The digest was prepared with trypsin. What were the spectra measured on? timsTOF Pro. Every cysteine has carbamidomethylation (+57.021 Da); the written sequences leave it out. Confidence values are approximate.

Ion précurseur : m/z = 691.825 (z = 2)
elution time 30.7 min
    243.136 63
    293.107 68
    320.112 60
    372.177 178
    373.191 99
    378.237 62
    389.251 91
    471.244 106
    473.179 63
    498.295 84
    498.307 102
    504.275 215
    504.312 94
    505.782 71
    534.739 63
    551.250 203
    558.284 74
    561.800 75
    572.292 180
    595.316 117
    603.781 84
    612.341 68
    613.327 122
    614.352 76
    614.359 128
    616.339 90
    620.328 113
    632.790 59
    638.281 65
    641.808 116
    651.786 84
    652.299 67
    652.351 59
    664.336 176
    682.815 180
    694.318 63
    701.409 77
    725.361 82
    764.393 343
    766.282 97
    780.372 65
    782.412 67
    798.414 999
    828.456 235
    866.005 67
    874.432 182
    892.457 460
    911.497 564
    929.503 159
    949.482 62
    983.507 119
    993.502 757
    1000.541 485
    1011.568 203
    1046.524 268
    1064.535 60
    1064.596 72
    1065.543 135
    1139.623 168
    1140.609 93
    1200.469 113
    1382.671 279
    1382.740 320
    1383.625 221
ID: TGCATQM[Oxidation]IDLTR
Confidence in the match: weak, 50%
Could also be: TGCATQM[Oxidation]LDLTR (weak, 50%)
The I/L forms fit the peaks equally well.
Precursor neutral mass: 1381.635 Da
Peak labels, taking the likeliest candidate: y3+ = 389.251, b5-H2O+ = 473.179, y4+ = 504.275, y10-H2O++ = 603.781, y11-NH3++ = 632.790, prec-H2O++ = 682.815, y6+ = 764.393, b7+ = 766.282, y7-CH4SO+ = 828.456, y7+ = 892.457, y8-CH4SO+ = 929.503, y8+ = 993.502, y9-CH4SO+ = 1000.541, y9-H2O+ = 1046.524, y9+ = 1064.535